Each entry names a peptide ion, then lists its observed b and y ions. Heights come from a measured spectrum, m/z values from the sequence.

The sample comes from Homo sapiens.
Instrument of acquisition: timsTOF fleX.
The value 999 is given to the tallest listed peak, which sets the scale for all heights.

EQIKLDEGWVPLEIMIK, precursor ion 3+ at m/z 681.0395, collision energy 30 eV
843.501 161 y7
892.505 781 y15^2
913.463 126 b8
942.569 632 y8
1099.542 172 b9
1198.610 999 b10

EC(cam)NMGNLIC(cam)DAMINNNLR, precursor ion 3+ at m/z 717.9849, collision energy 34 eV
819.312 297 b7
874.456 648 y7
932.396 405 b8
945.493 175 y8
1060.520 607 y9
1220.551 999 y10

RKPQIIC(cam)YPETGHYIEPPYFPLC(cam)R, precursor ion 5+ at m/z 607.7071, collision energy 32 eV
545.286 916 y4
855.418 266 y6
872.435 782 b14^2
875.424 350 y14^2
928.977 250 b15^2
952.471 166 y7
993.499 999 b16^2
1042.025 549 b17^2
1049.524 999 y8
1059.577 966 b8
1285.672 400 b10

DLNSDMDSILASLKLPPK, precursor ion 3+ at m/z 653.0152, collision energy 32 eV
808.914 761 b15^2
853.551 714 y8
857.440 999 b16^2
864.964 999 y16^2
878.320 729 b8
966.635 793 y9
1079.719 174 y10

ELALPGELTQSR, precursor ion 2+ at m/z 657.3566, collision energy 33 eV
790.405 896 y7
887.458 982 y8
924.504 190 b9
1000.542 999 y9
1052.562 190 b10
1071.579 172 y10
1184.663 190 y11

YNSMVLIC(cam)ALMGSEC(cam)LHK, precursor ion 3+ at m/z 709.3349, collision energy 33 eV
709.833 521 y12^2
924.946 999 y16^2
961.423 442 y8
981.967 416 y17^2
1074.507 486 y9
1145.544 133 y10

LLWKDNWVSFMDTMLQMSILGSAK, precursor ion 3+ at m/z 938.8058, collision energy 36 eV
806.444 83 y8
818.895 90 b13^2
880.425 435 y16^2
884.415 455 b14^2
934.503 192 y9
940.957 493 b15^2
956.499 186 b7
1004.987 903 b16^2
1047.587 999 y10
1055.567 525 b8
1070.507 672 b17^2
1114.023 487 b18^2
1142.599 301 b9
1178.627 359 y11

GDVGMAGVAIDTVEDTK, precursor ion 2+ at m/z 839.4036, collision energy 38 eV
692.346 303 y6
807.373 174 y7
871.434 303 b10
920.457 492 y8
986.461 182 b11
991.494 999 y9
1087.509 76 b12
1090.563 515 y10
1147.584 83 y11
1218.621 220 y12

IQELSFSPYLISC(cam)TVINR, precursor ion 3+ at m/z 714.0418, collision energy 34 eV
805.409 543 b7
849.425 934 y7
902.462 999 b8
962.509 890 y8
1065.525 217 b9

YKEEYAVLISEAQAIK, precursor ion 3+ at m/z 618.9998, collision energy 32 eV
798.401 306 b14^2
859.488 193 y8
883.420 433 b7
972.572 273 y9
996.504 999 b8
1071.641 180 y10
1109.588 320 b9